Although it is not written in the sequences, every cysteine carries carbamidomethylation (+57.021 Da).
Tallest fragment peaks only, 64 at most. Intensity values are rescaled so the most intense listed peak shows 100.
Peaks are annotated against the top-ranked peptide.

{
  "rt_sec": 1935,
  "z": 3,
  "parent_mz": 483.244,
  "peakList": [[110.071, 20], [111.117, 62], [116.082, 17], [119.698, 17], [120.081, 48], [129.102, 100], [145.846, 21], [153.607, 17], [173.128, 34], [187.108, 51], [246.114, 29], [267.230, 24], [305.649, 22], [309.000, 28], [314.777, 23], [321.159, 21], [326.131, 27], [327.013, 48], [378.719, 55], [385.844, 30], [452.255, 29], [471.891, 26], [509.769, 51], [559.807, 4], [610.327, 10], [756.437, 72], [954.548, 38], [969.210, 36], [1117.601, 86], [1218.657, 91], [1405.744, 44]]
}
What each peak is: 120.081 (imm F) | 187.108 (y2) | 378.719 (y7²⁺) | 452.255 (y8²⁺) | 509.769 (y9²⁺) | 756.437 (y7) | 1117.601 (y10) | 1218.657 (y11)
Assignment: NDTVDFPKRTSPA, probability 0.99
PTMs: none
Chemical formula: C62H98N18O22
Bonds covered: 6 of 12
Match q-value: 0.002
Precursor neutral mass: 1446.710 Da

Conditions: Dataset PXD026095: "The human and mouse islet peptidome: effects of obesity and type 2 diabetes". Organisms in this study: Homo sapiens and Mus musculus. Proteolytic digestion was not part of the sample preparation. The instrument was Q Exactive.